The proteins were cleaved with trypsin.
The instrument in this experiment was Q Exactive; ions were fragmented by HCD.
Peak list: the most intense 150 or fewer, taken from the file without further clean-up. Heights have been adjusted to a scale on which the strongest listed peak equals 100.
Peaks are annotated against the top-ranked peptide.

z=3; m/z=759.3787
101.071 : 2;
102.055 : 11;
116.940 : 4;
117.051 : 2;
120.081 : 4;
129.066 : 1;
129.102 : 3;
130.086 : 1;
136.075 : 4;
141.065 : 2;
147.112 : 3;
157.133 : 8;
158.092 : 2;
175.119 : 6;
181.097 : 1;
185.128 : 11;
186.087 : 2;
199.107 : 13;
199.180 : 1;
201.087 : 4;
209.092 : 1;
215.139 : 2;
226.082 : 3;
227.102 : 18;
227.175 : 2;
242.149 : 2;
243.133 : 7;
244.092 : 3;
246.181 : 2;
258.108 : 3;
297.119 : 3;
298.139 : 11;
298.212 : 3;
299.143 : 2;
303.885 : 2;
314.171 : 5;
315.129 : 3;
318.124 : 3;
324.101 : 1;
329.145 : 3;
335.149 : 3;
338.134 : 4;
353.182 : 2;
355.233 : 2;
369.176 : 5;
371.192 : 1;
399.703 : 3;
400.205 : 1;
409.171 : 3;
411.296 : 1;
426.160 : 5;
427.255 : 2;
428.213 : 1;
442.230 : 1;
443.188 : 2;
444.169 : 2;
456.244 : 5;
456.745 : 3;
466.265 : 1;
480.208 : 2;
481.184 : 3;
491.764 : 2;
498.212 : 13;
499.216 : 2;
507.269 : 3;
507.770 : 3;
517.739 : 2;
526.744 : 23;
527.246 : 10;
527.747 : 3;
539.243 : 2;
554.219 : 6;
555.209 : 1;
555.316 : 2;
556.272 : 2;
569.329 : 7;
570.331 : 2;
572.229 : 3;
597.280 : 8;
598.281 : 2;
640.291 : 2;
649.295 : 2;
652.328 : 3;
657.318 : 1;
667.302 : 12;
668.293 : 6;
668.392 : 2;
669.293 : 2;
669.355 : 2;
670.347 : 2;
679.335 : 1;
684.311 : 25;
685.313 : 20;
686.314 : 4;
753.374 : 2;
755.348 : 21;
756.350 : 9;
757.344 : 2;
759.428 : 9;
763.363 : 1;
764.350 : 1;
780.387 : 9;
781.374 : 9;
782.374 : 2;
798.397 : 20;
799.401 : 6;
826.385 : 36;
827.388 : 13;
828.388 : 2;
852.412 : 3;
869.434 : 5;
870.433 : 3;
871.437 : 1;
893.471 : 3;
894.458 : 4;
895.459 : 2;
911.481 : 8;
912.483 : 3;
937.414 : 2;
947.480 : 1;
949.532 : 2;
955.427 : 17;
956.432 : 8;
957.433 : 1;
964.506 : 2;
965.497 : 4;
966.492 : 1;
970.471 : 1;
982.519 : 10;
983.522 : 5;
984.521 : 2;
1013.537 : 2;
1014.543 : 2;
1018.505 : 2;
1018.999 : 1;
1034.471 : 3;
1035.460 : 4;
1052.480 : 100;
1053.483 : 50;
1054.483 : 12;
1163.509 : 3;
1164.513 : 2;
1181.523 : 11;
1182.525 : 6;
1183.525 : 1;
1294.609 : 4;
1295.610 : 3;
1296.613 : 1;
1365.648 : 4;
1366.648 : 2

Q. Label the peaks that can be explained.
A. y1 175.119; y2 335.149; y3 498.212; y4 597.280; y5 684.311; y6 755.348; y7 826.385; y8 955.427; y9 1052.480; y9^2+ 526.744; y10 1181.523; y11 1294.609; y12 1365.648; b2 244.092; b3 315.129; b4 444.169; b5 572.229; b7 798.397; b8 911.481; b9 982.519; y1-17 158.092; y2-17 318.124; y3-17 481.184; y6-18^2+ 369.176; y8-18 937.414; y9-18 1034.471; y9-17 1035.460; y9-18^2+ 517.739; y10-18 1163.509; b2-18 226.082; b3-18 297.119; b4-18 426.160; b5-18 554.219; b5-17 555.209; b6-18 667.302; b6-17 668.293; b7-18 780.387; b7-17 781.374; b8-18 893.471; b8-17 894.458; b9-18 964.506; b9-17 965.497; a1 102.055; precursor-18^3+ 753.374; int. IA-28 157.133; int. IA 185.128; int. NA 186.087; int. EP-28 199.107; int. LL-28 199.180; int. AE 201.087; int. EP-18 209.092; int. LE-28 215.139; int. EP 227.102; int. LL 227.175; int. QL 242.149; int. LE 243.133; int. EQ 258.108; int. PEA 298.139; int. LIA 298.212; int. ALE 314.171; int. YC(cam) 324.101; int. AEQ 329.145; int. EQL-18 353.182; int. QLL 355.233; int. EQL 371.192; int. LLIA 411.296; int. IALE 427.255; int. AEQL 442.230; int. NAEQ 443.188; imm. Q 101.071; imm. Y 136.075; int. PEA 13C 299.143; y3 13C 499.216; y9^2+ 13C 527.246; y9^2+ 13C2 527.747; y4 13C 598.281; b6-17 13C 669.293; y5 13C 685.313; y5 13C2 686.314; y6 13C 756.350; b7-17 13C 782.374; b7 13C 799.401; y7 13C 827.388; y7 13C2 828.388; b8-17 13C 895.459; b8 13C 912.483; y8 13C 956.432; y8 13C2 957.433; b9-17 13C 966.492; b9 13C 983.522; b9 13C2 984.521; y9 13C 1053.483; y9 13C2 1054.483; y10-18 13C 1164.513; y10 13C 1182.525; y10 13C2 1183.525; y11 13C 1295.610; y11 13C2 1296.613; y12 13C 1366.648

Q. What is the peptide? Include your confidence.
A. ENAEQLLIALEPEAASVYC(cam)R
Probability: 0.99
Not ruled out: none

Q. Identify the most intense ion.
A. m/z 1052.480: y9, the last 9 residues (PEAASVYCR), charge 1+.